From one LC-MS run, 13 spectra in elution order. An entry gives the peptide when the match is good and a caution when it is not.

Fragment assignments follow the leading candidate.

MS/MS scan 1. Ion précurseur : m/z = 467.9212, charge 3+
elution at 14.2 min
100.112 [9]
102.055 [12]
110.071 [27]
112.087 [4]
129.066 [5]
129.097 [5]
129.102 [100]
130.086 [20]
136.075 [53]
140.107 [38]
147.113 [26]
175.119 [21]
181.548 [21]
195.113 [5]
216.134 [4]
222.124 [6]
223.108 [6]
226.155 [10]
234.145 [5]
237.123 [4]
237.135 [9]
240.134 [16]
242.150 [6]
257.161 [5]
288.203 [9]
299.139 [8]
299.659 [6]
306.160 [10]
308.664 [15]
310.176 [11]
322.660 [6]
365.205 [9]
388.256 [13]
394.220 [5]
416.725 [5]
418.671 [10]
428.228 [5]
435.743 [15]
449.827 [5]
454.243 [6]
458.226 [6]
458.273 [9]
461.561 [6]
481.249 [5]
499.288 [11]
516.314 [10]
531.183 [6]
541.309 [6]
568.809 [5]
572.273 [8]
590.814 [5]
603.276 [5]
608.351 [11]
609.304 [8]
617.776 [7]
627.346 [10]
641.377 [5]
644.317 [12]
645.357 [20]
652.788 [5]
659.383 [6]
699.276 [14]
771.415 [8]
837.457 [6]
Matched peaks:
- 147.11: y1 +K
- 388.26: y3 +GK[Propionyl]
- 516.31: y4 +Q
- 645.36: y5 +E
- 257.16: b2 +KQ
- 394.22: b3 +H
- 481.25: b4 +S
- 644.32: b5 +Y
- 322.66: b5^2+
- 129.10: y1-H2O
- 130.09: y1-NH3
- 499.29: y4-NH3
- 627.35: y5-H2O
- 240.13: b2-NH3
- 102.06: immonium E
- 110.07: immonium H
- 136.08: immonium Y
Peptide candidates:
  KQHSYIEQGK[Propionyl]K [good, 90%]
Bonds covered: 8 of 10

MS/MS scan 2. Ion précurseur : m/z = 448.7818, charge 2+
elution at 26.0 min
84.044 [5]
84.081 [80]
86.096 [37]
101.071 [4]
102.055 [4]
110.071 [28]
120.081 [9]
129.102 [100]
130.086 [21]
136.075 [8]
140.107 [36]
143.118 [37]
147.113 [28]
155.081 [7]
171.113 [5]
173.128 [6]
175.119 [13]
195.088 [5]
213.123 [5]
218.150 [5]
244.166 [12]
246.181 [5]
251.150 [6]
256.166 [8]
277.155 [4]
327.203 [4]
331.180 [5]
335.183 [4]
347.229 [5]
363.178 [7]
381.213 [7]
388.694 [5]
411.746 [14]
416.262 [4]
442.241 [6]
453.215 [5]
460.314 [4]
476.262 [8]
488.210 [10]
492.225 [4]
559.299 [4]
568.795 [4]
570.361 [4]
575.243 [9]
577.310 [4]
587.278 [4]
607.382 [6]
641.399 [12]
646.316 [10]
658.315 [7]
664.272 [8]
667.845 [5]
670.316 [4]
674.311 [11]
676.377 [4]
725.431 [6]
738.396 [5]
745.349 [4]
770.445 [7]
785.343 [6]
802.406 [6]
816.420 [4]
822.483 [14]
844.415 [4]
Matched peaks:
- 147.11: y1 +K
- 244.17: y2 +P
- 570.36: y5 +AAK[Propionyl]
- 641.40: y6 +A
- 256.17: b2 +AK[Propionyl]
- 327.20: b3 +A
- 129.10: y1-H2O
- 130.09: y1-NH3
- 381.21: b4-NH3
- 84.08: immonium K-NH3
Peptide candidates:
  AK[Propionyl]AAAK[Propionyl]PK [tentative, 40%]

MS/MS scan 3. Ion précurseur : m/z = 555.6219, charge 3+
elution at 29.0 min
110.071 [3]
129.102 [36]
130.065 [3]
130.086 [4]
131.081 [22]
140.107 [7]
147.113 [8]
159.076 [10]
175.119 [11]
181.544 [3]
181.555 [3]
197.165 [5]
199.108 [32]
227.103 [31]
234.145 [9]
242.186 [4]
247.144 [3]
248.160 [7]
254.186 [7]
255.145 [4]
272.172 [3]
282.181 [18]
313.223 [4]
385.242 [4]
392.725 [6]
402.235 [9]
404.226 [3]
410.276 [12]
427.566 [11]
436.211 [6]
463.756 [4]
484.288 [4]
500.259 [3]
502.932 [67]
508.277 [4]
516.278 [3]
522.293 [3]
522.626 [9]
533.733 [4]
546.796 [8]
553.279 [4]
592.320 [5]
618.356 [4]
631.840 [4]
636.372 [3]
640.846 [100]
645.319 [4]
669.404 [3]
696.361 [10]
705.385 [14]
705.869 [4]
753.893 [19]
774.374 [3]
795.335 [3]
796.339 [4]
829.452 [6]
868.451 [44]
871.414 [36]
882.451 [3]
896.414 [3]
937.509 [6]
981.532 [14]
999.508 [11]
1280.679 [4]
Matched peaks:
- 147.11: y1 +K
- 234.15: y2 +S
- 402.24: y4 +PA
- 516.28: y5 +N
- 645.32: y6 +E
- 871.41: y8 +PE
- 436.21: y8^2+
- 999.51: y9 +K
- 500.26: y9^2+
- 592.32: y10^2+ +K[Propionyl]
- 1280.68: y11 +P
- 640.85: y11^2+
- 753.89: y13^2+ +PE
- 502.93: y13^3+
- 159.08: b2 +SA
- 129.10: y1-H2O
- 130.09: y1-NH3
- 631.84: y11-H2O^2+
- 696.36: y12-H2O^2+
- 131.08: a2
- 410.28: PK[Propionyl]K internal
- 508.28: PEPK[Propionyl] internal
- 636.37: PEPK[Propionyl]K internal
Peptide candidates:
  SAPEPK[Propionyl]KPEENPASK [good, 90%]
Bonds covered: 10 of 14

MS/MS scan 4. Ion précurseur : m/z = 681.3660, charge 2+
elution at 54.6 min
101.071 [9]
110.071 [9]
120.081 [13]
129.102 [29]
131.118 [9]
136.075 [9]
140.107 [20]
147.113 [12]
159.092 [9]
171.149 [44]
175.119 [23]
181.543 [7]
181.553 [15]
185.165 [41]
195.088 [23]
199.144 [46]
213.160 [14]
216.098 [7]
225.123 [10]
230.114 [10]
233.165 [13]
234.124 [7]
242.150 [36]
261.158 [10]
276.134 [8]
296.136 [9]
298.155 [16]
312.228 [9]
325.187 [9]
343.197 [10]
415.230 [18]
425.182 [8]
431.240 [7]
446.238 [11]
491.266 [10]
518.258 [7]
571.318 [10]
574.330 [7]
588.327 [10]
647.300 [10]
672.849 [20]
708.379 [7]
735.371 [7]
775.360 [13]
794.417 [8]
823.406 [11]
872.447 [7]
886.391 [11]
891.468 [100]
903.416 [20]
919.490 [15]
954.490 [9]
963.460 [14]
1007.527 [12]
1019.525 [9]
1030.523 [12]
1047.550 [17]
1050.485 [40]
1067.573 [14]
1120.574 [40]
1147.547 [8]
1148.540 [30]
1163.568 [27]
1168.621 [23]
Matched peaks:
- 175.12: y1 +R
- 574.33: y5
- 794.42: y7 +GY
- 891.47: y8 +P
- 446.24: y8^2+
- 1019.53: y9 +Q
- 1120.57: y10 +T
- 242.15: b2 +IQ
- 343.20: b3 +T
- 225.12: b2-NH3
- 325.19: b3-H2O
- 672.85: precursor-NH3^2+
- 101.07: immonium Q
- 136.08: immonium Y
Peptide candidates:
  IQTQPGYANTLR [fair, 75%]

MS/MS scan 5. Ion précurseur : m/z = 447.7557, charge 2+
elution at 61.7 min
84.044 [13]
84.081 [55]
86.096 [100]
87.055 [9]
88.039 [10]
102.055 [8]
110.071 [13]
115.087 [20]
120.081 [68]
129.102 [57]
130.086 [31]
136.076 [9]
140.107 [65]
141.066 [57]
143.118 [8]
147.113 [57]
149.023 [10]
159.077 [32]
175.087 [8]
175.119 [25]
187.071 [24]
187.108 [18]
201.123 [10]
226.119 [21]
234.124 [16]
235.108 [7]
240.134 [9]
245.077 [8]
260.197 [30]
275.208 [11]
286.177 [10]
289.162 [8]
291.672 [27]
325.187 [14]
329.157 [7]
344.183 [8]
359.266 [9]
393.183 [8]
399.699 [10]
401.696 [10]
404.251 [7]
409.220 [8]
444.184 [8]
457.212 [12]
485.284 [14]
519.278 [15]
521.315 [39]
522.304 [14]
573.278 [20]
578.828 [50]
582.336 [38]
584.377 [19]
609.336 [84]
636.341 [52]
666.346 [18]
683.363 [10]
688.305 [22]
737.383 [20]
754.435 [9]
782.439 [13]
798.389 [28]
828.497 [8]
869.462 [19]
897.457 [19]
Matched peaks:
- 175.12: y1 +R
- 409.22: y3 +SF
- 522.30: y4 +L
- 609.34: y5 +S
- 286.18: b2 +TK[Propionyl]
- 86.10: immonium L/I
- 120.08: immonium F
Peptide candidates:
  TK[Propionyl]SLSFR [tentative, 60%]

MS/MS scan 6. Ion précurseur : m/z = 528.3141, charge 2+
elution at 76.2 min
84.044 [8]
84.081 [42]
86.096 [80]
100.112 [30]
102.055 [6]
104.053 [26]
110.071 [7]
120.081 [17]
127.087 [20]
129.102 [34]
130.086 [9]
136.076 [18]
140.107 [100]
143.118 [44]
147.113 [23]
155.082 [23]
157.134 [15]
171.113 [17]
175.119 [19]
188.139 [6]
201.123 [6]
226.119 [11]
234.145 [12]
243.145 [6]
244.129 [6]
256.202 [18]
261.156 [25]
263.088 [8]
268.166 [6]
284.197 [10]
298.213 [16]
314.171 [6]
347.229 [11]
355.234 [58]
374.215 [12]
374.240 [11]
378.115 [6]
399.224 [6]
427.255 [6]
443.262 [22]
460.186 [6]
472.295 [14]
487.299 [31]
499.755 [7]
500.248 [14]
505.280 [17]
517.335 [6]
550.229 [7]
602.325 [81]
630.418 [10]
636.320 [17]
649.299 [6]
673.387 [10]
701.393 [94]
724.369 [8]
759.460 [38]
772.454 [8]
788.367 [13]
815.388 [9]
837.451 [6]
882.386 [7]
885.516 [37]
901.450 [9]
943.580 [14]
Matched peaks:
- 175.12: y1 +R
- 374.22: y3 +AQ
- 487.30: y4 +L
- 602.33: y5 +D
- 701.39: y6 +V
- 885.52: y7 +K[Propionyl]
- 443.26: y7^2+
- 171.11: b2 +GL
- 355.23: b3 +K[Propionyl]
- 143.12: a2
- 399.22: K[Propionyl]VD internal
- 84.04: immonium Q-NH3
- 86.10: immonium L/I
Peptide candidates:
  GLK[Propionyl]VDLAQR [good, 90%]
Bonds covered: 6 of 8

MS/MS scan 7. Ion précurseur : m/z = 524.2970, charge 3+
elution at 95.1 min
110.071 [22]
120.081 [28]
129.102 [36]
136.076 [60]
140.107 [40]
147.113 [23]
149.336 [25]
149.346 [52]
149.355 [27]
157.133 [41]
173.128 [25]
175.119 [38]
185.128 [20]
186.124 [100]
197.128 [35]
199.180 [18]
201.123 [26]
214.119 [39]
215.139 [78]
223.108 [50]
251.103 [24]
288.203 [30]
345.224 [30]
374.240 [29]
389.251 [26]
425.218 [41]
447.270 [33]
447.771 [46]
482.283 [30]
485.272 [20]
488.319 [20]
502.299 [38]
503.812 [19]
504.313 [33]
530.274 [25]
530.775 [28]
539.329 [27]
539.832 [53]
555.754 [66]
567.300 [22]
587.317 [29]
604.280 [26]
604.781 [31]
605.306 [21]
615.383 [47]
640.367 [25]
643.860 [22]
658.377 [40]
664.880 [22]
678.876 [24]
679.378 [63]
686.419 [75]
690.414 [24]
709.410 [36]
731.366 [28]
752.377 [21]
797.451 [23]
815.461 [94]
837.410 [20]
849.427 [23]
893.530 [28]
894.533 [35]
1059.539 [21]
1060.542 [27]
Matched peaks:
- 175.12: y1 +R
- 288.20: y2 +I
- 345.22: y3 +G
- 482.28: y4 +H
- 709.41: y6 +NI
- 893.53: y7 +K[Propionyl]
- 447.27: y7^2+
- 503.81: y8^2+ +I
- 539.33: y9^2+ +A
- 215.14: a2
- 110.07: immonium H
- 136.08: immonium Y
- 447.77: y7^2+ iso1
- 504.31: y8^2+ iso1
- 539.83: y9^2+ iso1
- 894.53: y7 iso1
Peptide candidates:
  EISYAIK[Propionyl]NIHGIR with an M+1 precursor [good, 90%]
Bonds covered: 8 of 12

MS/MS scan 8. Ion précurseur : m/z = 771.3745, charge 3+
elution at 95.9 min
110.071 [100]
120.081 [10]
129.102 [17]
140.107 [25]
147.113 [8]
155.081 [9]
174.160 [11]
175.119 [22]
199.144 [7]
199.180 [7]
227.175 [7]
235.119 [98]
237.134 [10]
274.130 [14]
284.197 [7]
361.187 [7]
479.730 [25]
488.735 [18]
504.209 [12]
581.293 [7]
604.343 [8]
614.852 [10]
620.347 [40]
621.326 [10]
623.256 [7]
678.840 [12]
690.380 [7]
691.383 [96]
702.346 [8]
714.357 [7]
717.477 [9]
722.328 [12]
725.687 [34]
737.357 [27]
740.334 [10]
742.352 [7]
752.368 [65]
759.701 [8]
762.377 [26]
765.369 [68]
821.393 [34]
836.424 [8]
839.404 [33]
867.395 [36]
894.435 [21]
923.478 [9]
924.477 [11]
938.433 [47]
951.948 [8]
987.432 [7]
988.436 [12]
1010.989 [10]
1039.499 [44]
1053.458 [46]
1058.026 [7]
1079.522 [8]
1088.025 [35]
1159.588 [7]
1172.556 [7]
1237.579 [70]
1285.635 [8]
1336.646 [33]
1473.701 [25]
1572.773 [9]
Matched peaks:
- 175.12: y1 +R
- 581.29: y5
- 752.37: y7 +GN
- 1237.58: y11
- 1336.65: y12 +V
- 1473.70: y13 +H
- 737.36: y13^2+
- 1572.77: y14 +V
- 836.42: y15^2+ +V
- 1010.99: y18^2+ +SFD
- 1039.50: y19^2+ +G
- 1088.03: y20^2+ +P
- 725.69: y20^3+
- 235.12: b2 +HP
- 740.33: b7
- 839.40: b8 +V
- 488.74: b9^2+ +H
- 1079.52: y20-NH3^2+
- 274.13: b3-H2O
- 623.26: b6-H2O
- 722.33: b7-H2O
- 821.39: b8-H2O
- 479.73: b9-H2O^2+
- 765.37: precursor-H2O^3+
- 155.08: PG internal
- 199.14: VV internal
- 237.13: VH internal
- 504.21: PGSFD internal
- 110.07: immonium H
- 120.08: immonium F
Peptide candidates:
  HPGSFDVVHVK[Carbamidomethyl]DANGNSFATR [tentative, 60%]
  HPGSFDVVHVKD[Carbamidomethyl]ANGNSFATR [speculative, 10%]
The peaks do not settle the modification site.

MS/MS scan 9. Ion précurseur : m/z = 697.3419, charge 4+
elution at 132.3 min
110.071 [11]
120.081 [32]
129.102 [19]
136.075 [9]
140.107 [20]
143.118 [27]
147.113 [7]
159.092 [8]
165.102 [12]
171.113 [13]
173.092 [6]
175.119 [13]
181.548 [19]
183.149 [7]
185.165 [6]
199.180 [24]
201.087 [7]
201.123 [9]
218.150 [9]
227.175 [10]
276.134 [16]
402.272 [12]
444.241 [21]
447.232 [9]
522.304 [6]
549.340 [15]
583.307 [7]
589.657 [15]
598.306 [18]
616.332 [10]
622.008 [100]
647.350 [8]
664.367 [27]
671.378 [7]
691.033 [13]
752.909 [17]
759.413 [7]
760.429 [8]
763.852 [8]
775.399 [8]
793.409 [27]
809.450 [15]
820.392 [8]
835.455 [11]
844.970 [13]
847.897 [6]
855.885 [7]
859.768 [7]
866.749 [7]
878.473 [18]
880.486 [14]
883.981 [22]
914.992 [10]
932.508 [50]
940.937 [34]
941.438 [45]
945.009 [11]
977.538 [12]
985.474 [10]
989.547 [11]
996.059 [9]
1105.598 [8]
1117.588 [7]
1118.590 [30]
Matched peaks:
- 147.11: y1 +K
- 218.15: y2 +A
- 402.27: y3 +K[Propionyl]
- 549.34: y4 +F
- 664.37: y5 +D
- 793.41: y6 +E
- 171.11: b2 +AV
- 847.90: b14^2+
- 940.94: b16^2+ +AD
- 129.10: y1-H2O
- 201.12: y2-NH3
- 775.40: y6-H2O
- 985.47: y16-H2O^2+
- 143.12: a2
- 110.07: immonium H
- 120.08: immonium F
- 159.09: immonium W
- 941.44: b16^2+ iso1
Peptide candidates:
  AVEEKIEWLESHQDADIEDFK[Propionyl]AK [tentative, 40%]

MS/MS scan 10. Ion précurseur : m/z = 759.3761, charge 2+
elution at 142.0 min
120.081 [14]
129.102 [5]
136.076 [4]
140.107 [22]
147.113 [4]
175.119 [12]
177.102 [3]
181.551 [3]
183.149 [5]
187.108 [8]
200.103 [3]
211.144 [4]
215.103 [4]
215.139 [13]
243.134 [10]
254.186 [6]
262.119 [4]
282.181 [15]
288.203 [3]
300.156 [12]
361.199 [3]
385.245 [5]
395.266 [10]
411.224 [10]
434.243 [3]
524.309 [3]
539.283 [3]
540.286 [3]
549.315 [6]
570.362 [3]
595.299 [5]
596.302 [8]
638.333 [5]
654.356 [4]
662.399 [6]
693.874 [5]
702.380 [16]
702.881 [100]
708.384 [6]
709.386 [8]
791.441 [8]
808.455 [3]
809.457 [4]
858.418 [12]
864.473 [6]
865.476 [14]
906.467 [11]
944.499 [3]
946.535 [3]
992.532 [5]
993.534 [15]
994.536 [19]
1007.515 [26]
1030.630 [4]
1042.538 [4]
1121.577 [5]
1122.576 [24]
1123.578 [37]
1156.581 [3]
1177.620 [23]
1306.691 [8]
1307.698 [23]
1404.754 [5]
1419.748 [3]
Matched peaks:
- 147.11: y1 +K
- 434.24: y4 +GMV
- 638.33: y6 +GF
- 858.42: y8 +GY
- 1042.54: y9 +K[Propionyl]
- 1156.58: y10 +N
- 215.10: b2 +DV
- 129.10: y1-H2O
- 187.11: a2
- 120.08: immonium F
- 136.08: immonium Y
Peptide candidates:
  DVFNK[Propionyl]GYGFGMVK [tentative, 40%]

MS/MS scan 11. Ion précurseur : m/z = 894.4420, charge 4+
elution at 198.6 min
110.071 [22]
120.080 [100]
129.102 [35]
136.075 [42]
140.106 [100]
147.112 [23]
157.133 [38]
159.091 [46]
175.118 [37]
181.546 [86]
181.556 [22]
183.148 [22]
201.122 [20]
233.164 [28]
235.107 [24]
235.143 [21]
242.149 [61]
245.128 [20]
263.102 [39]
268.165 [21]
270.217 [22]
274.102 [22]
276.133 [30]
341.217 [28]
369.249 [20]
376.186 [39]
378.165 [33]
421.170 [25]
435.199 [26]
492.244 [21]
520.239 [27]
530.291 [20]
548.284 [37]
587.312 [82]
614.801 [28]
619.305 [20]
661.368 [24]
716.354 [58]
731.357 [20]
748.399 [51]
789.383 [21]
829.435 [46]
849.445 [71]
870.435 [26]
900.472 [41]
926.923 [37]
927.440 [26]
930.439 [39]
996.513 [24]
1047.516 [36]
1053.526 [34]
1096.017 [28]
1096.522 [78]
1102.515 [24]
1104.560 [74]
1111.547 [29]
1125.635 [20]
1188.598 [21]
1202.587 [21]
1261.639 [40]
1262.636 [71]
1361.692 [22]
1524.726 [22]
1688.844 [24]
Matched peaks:
- 175.12: y1 +R
- 435.20: y3 +ME
- 548.28: y4 +L
- 661.37: y5 +L
- 748.40: y6 +S
- 849.45: y7 +T
- 996.51: y8 +F
- 1053.53: y9 +G
- 1202.59: y23^2+
- 369.25: b3 +K[Propionyl]LA
- 930.44: b8
- 614.80: b11^2+ +LQG
- 1047.52: b30^3+
- 157.13: a1
- 270.22: a2
- 110.07: immonium H
- 120.08: immonium F
Peptide candidates:
  K[Propionyl]LADQC[Carbamidomethyl]TGLQGFLVFHSFGGGTGSGFTSLLMER [speculative, 25%]
  [Propionyl]-KLADQC[Carbamidomethyl]TGLQGFLVFHSFGGGTGSGFTSLLMER [speculative, 5%]
The peaks do not settle the modification site.

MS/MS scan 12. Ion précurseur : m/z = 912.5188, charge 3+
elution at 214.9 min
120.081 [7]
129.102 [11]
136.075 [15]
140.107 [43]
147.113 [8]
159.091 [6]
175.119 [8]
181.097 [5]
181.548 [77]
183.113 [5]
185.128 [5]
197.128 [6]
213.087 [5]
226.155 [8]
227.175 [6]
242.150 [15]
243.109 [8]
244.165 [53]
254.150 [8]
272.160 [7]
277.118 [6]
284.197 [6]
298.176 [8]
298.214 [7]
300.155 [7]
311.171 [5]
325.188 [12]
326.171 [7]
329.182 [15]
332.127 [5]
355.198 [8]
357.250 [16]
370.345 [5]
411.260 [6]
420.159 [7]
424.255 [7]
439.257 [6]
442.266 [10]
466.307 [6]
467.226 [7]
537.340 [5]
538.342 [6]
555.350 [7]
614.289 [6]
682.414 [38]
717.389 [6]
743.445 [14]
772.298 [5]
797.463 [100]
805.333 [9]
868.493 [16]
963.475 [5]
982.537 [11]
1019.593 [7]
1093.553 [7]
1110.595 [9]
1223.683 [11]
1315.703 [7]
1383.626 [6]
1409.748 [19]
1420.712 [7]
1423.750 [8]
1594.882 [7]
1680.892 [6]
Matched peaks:
- 147.11: y1 +K
- 244.17: y2 +P
- 357.25: y3 +L
- 682.41: y6 +PDL
- 868.49: y7 +W
- 982.54: y8 +N
- 1110.60: y9 +Q
- 1223.68: y10 +L
- 1409.75: y12 +GE
- 1680.89: y14 +SK[Propionyl]
- 272.16: b3 +ATV
- 329.18: b4 +G
- 442.27: b5 +I
- 555.35: b6 +L
- 129.10: y1-H2O
- 226.16: y2-H2O
- 254.15: b3-H2O
- 311.17: b4-H2O
- 424.26: b5-H2O
- 537.34: b6-H2O
- 284.20: GIL internal
- 300.16: GEL internal
- 326.17: PDL internal
- 439.26: PDLL internal
- 159.09: immonium W
- 538.34: b6-H2O iso1
Peptide candidates:
  ATVGILITTIASK[Propionyl]GELQNWPDLLPK with an M+1 precursor [good, 90%]
Bonds covered: 14 of 24

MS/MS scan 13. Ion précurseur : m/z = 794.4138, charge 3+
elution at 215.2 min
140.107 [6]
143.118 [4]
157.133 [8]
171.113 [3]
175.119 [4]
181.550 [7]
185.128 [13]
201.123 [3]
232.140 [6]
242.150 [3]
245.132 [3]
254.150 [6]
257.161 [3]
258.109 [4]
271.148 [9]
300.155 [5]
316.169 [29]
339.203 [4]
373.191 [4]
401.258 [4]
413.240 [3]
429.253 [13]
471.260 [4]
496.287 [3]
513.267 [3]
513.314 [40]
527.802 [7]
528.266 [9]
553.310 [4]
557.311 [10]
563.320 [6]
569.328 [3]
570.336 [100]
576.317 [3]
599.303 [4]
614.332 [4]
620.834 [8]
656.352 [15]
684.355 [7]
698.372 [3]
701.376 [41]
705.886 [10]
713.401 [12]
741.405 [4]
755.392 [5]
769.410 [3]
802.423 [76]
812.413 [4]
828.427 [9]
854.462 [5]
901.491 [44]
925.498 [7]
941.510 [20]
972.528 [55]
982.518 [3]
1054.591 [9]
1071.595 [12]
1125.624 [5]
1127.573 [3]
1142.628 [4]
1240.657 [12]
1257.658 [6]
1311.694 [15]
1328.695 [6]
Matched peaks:
- 175.12: y1 +R
- 242.15: b2 +IQ
- 569.33: b5 +DVL
- 828.43: b7 +QM
- 941.51: b8 +L
- 1054.59: b9 +L
- 570.34: b5 iso1
Peptide candidates:
  IQDVLQMLLTEYLDMK[Propionyl]NTR with an M+1 precursor [speculative, 25%]

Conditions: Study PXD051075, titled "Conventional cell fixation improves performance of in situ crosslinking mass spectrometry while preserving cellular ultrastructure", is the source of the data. Species in the dataset: Escherichia coli and Homo sapiens. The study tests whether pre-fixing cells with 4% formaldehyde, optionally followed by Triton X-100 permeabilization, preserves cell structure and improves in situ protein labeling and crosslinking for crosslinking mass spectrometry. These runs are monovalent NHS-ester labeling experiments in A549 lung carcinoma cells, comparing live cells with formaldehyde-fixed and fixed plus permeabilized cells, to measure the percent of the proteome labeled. Sample conditions: strain: A549; material: cells; treatment: 4% formaldehyde fixation; dose: 1 mM labeling reagent; time: 30 min labeling; medium: Ham's F-12K with 10% FBS. Proteins were subjected to digestion with trypsin. Acquisition details: instrument Orbitrap Eclipse, fragmentation HCD.